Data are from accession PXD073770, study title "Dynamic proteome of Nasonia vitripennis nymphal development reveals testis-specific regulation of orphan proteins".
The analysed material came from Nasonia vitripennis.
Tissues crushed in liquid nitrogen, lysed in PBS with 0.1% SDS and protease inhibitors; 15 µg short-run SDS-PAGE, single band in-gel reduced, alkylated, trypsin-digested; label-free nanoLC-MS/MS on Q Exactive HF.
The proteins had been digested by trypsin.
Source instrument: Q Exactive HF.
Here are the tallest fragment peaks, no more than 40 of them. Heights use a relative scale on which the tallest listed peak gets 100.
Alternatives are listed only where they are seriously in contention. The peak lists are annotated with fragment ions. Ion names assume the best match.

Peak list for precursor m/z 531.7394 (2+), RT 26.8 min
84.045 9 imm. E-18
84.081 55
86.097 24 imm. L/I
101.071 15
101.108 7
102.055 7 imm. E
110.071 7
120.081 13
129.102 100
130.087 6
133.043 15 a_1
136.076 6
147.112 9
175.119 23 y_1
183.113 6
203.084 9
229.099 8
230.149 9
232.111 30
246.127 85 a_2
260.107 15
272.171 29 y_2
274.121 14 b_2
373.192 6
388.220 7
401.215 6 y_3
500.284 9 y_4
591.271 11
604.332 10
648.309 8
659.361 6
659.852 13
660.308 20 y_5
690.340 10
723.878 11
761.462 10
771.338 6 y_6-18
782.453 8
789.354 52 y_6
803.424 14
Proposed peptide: C[Carbamidomethyl]IEC[Carbamidomethyl]VEPR
Posterior probability: 99%
Modified residues: carbamidomethylation on C1 and carbamidomethylation on C4 | Matched intensity: 42% | Cleavages seen: 6 of 7 | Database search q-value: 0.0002 | Neutral mass: 1061.464 Da | Stretches of unproven order: C1-I2
Probable co-eluting peptide: C[Carbamidomethyl]VLVGDGGTGK/2 at m/z 531.77, with y_1 147.112, b_2 260.107, b_3 373.192, y_7 591.271, y_8 690.340, y_9 803.424